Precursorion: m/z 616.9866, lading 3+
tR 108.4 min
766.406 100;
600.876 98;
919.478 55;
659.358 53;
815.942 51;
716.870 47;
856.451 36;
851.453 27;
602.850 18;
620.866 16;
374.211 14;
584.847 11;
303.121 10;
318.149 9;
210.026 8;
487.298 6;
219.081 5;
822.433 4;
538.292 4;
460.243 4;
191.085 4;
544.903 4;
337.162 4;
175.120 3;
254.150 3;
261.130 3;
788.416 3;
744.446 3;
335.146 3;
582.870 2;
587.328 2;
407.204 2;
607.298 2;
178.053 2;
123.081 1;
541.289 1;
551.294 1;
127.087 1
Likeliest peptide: M[Oxidation]AVVDLERPPAW[Trp->Kynurenin]FAAR, 80%
Measured neutral mass: 1847.938 Da
Ions assigned:
* 175.120 = y1
* 822.433 = y7
* 919.478 = y8
* 460.243 = y8(2+)
* 538.292 = y9(2+)
* 659.358 = y11(2+)
* 716.870 = y12(2+)
* 766.406 = y13(2+)
* 815.942 = y14(2+)
* 851.453 = y15(2+)
* 219.081 = b2
* 318.149 = b3
* 254.150 = b3-CH4SO
* 191.085 = a2

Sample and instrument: The sample was obtained from Chlamydomonas reinhardtii. The sample: material: isolated lipid droplets; treatment: nitrogen starvation; genotype: abhd1-2 knockout. Protein digestion was performed with trypsin. The mass spectrometer was Q Exactive HF.